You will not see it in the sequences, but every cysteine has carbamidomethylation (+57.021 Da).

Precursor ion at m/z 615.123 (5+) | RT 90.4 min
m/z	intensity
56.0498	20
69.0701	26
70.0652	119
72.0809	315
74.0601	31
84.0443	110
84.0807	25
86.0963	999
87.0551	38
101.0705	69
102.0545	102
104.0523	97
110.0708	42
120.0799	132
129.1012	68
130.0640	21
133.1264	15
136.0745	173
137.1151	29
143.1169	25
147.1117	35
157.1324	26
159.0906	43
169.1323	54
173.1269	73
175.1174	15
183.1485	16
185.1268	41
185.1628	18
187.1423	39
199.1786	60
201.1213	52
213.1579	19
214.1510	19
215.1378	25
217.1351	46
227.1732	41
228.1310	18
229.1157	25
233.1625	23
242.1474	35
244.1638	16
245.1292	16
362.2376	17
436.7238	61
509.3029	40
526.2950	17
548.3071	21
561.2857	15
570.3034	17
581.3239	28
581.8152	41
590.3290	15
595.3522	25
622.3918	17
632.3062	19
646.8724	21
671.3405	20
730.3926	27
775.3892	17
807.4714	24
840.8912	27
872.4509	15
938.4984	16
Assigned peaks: 147.1117 (y1); 74.0601 (y1²⁺); 362.2376 (y3); 509.3029 (y4); 622.3918 (y5); 807.4714 (y7); 938.4984 (y8); 526.2950 (y9²⁺); 590.3290 (y10²⁺); 646.8724 (y11²⁺); 730.3926 (y19³⁺); 245.1292 (b2); 840.8912 (b15²⁺); 129.1012 (y1-H2O); 581.3239 (y10-H2O²⁺); 581.8152 (y10-NH3²⁺); 217.1351 (a2); 157.1324 (int AI-CO); 173.1269 (int SI-CO); 185.1268 (int AI); 185.1628 (int VI-CO); 201.1213 (int SI); 213.1579 (int VI); 228.1310 (int QV); 242.1474 (int IQ); 70.0652 (P immonium); 72.0809 (V immonium); 84.0443 (E-H2O immonium); 84.0807 (K-NH3 immonium); 86.0963 (L/I immonium); 87.0551 (N immonium); 101.0705 (Q immonium); 102.0545 (E immonium); 104.0523 (M immonium); 110.0708 (H immonium); 120.0799 (F immonium)
Assignment: LMDHVGTEPSIKEDQVIQLMNAIFSKK, 0.90
PTMs: none | Cleavages seen: 12 of 26 | Protein: Dolichyl-diphosphooligosaccharide--protein glycosyltransferase subunit 2 (RPN2, P04844) | Observed mass: 3070.579 Da | Residues whose order the peaks leave open: L1-M2, D3-E8, P9-Q15, N21-A22, S25-K26

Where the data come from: Taxon: Homo sapiens. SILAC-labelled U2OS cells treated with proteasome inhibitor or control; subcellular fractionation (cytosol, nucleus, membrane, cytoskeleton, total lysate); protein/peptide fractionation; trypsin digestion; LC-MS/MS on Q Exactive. Sample details: strain: U2OS; material: cells; method: SILAC labelling, Q Exactive. The protein sample was treated with trypsin for digestion. Peptides were fragmented with HCD.